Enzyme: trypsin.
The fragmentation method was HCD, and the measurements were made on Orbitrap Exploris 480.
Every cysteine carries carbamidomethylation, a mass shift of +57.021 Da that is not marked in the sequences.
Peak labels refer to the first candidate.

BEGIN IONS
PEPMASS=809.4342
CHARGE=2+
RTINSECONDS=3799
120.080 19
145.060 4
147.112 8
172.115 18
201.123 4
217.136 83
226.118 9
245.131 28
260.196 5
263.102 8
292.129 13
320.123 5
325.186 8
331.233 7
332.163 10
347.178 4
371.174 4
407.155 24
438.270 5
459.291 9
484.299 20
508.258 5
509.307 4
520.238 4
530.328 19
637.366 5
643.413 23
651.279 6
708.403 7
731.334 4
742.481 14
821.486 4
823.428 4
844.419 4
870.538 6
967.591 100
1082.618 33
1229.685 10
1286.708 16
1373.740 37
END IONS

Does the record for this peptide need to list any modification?
No reportable modification.

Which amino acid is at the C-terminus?
Lysine (K)

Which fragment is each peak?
{"147.112": "y1 +K", "260.196": "y2 +L", "331.233": "y3 +A", "459.291": "y4 +Q", "530.328": "y5 +A", "643.413": "y6 +L", "742.481": "y7 +V", "870.538": "y8 +Q", "967.591": "y9 +P", "484.299": "y9 2+", "1082.618": "y10 +D", "1229.685": "y11 +F", "1286.708": "y12 +G", "1373.740": "y13 +S", "245.131": "b2 +ML", "332.163": "b3 +S", "651.279": "b6 +GFD", "371.174": "b4-H2O", "217.136": "a2", "145.060": "int(SG)", "201.123": "int(LS)", "226.118": "int(PQ)", "263.102": "int(FD)", "292.129": "int(SGF)", "320.123": "int(GFD)", "325.186": "int(PQV)", "407.155": "int(SGFD)", "438.270": "int(PQVL)", "509.307": "int(PQVLA)", "637.366": "int(PQVLAQ)", "120.080": "Imm-F"}

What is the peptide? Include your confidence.
1) MLSGFDPQVLAQALK - firm

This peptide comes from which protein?
Cruciferin CRU1 (CRU1, P33525, Brassica napus), residues 250 to 264 (other genes whose proteins hold it: 6).

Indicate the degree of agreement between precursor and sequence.
Since the calculated m/z is 809.4371, the error works out to -3.6 ppm.

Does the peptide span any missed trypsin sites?
None present.

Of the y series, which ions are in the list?
y1, y2, y3, y4, y5, y6, y7, y8, y9, y10, y11, y12 and y13.